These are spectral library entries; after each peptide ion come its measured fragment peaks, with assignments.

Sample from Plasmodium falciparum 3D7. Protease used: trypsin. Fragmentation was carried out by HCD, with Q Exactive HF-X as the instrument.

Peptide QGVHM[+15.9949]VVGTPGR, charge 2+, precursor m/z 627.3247
95.81,4
110.07,34 immonium H
129.10,24
168.08,12 b(2)-H2O
175.12,13 y(1)
186.09,11 b(2)
187.14,12
221.10,7
267.14,8 b(3)-H2O
285.10,4 int(HM[+15.9949])
285.16,13 b(3)
312.17,14 y(3)-NH3
329.19,31 y(3)
376.21,5
377.20,24
394.22,4
404.21,13 b(4)-H2O
405.19,38 b(4)-NH3
453.25,12 y(9)-CH4SO++
485.25,25 y(9)++
487.26,51 y(5)
488.22,13
552.23,17 b(5)-NH3
554.23,5
586.33,100 y(6)
586.82,88
618.32,57 p-H2O++
618.81,82 p-NH3++
685.40,44 y(7)
750.36,8 b(7)-NH3
768.44,49 y(8)-CH4SO
832.44,27 y(8)
833.43,7
905.50,15 y(9)-CH4SO
969.48,11 y(9)
970.50,6
1234.97,5
Certainty: 0.99

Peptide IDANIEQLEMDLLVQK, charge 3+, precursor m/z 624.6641
131.07,64
147.10,39
147.11,36 y(1)
149.08,32
183.15,67
191.10,27
211.15,43
221.13,100
243.14,41 int(IE)
249.13,41
258.15,57 y(2)-NH3
275.17,61 y(2)
300.29,48
301.12,32 int(DAN)
340.19,44
342.20,27 int(DLL)
353.18,19
374.24,65 y(3)
409.21,25
414.20,68 b(4)
487.33,55 y(4)
499.29,24 a(5)
511.26,19
527.28,61 b(5)
543.25,29
600.41,32 y(5)
617.31,41
656.33,21 b(6)
661.32,21
715.43,69 y(6)
767.36,22 b(7)-NH3
784.38,39 b(7)
846.48,100 y(7)
958.51,17 y(8)-NH3
975.52,49 y(8)
976.51,31
1088.61,18 y(9)
Certainty: 0.99

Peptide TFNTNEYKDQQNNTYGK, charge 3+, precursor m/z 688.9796
147.11,4 y(1)
149.08,5
169.10,3
177.10,2
186.12,9 y(2)-H2O
187.15,2
204.14,3 y(2)
214.12,3
216.10,3
221.13,24 a(2)
223.12,3
249.12,5 b(2)
302.14,1
315.17,2
339.17,1
343.16,1
359.16,2
367.20,3 y(3)
408.60,2
428.65,1
447.23,4
468.25,2 y(4)
501.19,3
562.26,2
564.59,1
575.22,100
636.32,5
732.36,2
787.42,1
801.37,2 y(13)++
851.89,2 y(14)++
861.41,2
862.42,3
908.91,3 y(15)++
926.96,2
927.46,4
976.44,4
1067.47,2 y(9)
1246.61,2
1383.66,1
Certainty: 0.99